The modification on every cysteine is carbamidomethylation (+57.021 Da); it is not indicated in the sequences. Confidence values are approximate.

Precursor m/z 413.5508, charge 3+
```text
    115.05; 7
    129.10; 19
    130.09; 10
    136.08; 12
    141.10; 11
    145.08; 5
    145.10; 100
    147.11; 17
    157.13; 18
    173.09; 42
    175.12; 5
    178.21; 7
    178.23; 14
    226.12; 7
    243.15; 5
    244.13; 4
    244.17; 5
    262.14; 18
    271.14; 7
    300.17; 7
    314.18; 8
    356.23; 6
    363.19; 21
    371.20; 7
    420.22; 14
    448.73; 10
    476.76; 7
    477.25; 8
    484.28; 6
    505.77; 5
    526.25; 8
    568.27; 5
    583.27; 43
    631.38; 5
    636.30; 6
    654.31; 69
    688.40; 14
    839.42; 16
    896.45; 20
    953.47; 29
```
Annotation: 147.11 -> y(1), 262.14 -> y(2), 363.19 -> y(3), 526.25 -> y(4), 583.27 -> y(5), 654.31 -> y(6), 896.45 -> y(7), 448.73 -> y(7)++, 953.47 -> y(8), 173.09 -> b(2), 129.10 -> y(1)-H2O, 130.09 -> y(1)-NH3, 244.13 -> y(2)-H2O, 636.30 -> y(6)-H2O, 145.10 -> a(2), 300.17 -> int GK[GG], 314.18 -> int K[GG]A, 371.20 -> int GK[GG]A, 484.28 -> int AIGK[GG], 136.08 -> imm. Y
Potential peptides: {"TAIGK[GG]AGYTDK": 0.99}
PTMs: a diglycine remnant of ubiquitin on K5; Monoisotopic mass: 1237.6303 Da; Share of listed intensity explained: 73%; Bonds covered: 9 of 10; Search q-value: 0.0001; Organism: Homo sapiens; Measured neutral mass: 1237.631 Da

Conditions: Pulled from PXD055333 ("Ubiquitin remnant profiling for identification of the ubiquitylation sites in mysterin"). The sample under study is from Homo sapiens. Recorded for this sample: strain: HEK293T; material: cells; genotype: mysterin RZ finger mutant (H4509A) overexpression; extract: K-ε-GG ubiquitin remnant peptide enrichment. The protein sample was treated with trypsin for digestion. Acquisition details: instrument Orbitrap Fusion Lumos, fragmentation HCD.